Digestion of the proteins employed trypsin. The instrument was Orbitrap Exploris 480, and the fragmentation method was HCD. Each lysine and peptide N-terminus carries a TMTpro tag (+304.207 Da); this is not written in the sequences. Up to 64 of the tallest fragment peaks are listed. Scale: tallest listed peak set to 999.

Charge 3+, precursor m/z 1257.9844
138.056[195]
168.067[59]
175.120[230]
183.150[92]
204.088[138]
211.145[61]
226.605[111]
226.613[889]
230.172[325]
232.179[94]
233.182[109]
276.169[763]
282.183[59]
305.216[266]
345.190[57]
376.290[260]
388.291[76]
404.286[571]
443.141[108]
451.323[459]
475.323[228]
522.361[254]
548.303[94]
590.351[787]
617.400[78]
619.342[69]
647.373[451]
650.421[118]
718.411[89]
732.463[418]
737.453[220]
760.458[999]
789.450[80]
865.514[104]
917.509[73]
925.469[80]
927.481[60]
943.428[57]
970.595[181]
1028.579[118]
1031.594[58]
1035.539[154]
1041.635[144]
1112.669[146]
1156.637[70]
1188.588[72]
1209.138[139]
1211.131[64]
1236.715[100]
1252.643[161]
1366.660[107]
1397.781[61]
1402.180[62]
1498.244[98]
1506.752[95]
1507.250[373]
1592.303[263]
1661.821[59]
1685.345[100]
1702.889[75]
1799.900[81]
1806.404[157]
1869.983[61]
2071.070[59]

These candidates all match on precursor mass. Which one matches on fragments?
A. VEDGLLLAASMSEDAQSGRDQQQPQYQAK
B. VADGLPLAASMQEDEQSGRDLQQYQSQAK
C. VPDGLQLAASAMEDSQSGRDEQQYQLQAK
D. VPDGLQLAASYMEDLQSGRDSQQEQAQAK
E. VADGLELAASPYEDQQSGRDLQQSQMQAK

The answer is B, VADGLPLAASMQEDEQSGRDLQQYQSQAK.

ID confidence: 99%
Ion assignments:
- int. LP-CO, 183.150
- int. LP, 211.145
- int. PLA, 282.183
- tag ion, 305.216
- a1, 376.290
- b1, 404.286
- y1, 451.323
- b2, 475.323
- y2, 522.361
- b3, 590.351
- b4, 647.373
- y3, 650.421
- a5, 732.463
- y4, 737.453
- b5, 760.458
- y5, 865.514
- b7, 970.595
- y6, 1028.579
- y15²⁺, 1035.539
- b8, 1041.635
- b9, 1112.669
- y7, 1156.637
- y9, 1397.781
- y24-NH3²⁺, 1498.244
- y24²⁺, 1506.752
- b14, 1702.889